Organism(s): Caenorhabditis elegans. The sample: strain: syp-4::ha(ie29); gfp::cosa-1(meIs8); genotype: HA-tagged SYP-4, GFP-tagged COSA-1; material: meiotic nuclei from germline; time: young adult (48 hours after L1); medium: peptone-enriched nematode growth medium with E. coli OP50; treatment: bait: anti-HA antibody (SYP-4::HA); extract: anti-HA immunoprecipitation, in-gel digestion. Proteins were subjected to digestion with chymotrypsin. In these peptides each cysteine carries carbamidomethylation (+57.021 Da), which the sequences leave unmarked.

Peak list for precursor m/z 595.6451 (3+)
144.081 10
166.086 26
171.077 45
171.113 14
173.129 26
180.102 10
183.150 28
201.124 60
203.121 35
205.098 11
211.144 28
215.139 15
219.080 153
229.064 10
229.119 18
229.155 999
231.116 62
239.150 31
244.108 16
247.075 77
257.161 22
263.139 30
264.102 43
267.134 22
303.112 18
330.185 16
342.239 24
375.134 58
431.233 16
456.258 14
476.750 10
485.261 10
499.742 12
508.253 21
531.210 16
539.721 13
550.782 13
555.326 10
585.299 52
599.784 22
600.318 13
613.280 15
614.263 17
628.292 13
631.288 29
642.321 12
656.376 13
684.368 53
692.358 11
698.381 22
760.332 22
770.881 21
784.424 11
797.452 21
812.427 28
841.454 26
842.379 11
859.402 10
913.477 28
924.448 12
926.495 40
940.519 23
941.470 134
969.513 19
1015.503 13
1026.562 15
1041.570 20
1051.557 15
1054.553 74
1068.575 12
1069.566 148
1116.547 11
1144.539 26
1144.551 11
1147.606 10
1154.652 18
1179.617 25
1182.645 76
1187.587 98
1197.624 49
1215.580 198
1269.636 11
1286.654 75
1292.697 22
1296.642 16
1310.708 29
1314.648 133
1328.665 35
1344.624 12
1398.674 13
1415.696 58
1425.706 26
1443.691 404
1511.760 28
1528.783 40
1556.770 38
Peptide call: DMQKQEVREAVELPL
Conf.: 99%
Modifications: none
Elemental formula: C76H129N21O26S
Explained intensity: 62%
Cleavages seen: 11 of 14
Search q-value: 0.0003
Source protein: Probable 26S proteasome regulatory subunit 6B (rpt-3, P46502)
Residues: 167-181
Organism: Caenorhabditis elegans
Precursor neutral mass: 1783.913 Da
Explained peaks: 171.11 is AV internal | 201.12 is EV-CO internal | 211.14 is y2-H2O | 219.08 is a2 | 229.06 is b2-H2O | 229.12 is EV internal | 229.16 is y2 | 247.08 is b2 | 257.16 is QK internal | 342.24 is y3 | 375.13 is b3 | 456.26 is VREA internal | 499.74 is b8-NH3++ | 508.25 is b8++ | 599.78 is b10-NH3++ | 613.28 is b5-H2O | 614.26 is b5-NH3 | 631.29 is b5 | 760.33 is b6 | 842.38 is b7-NH3 | 859.40 is b7 | 1015.50 is b8 | 1116.55 is a9 | 1144.54 is b9 | 1154.65 is y10 | 1187.59 is a10 | 1215.58 is b10 | 1286.65 is a11 | 1296.64 is b11-H2O | 1314.65 is b11 | 1415.70 is a12 | 1443.69 is b12 | 1528.78 is a13 | 1556.77 is b13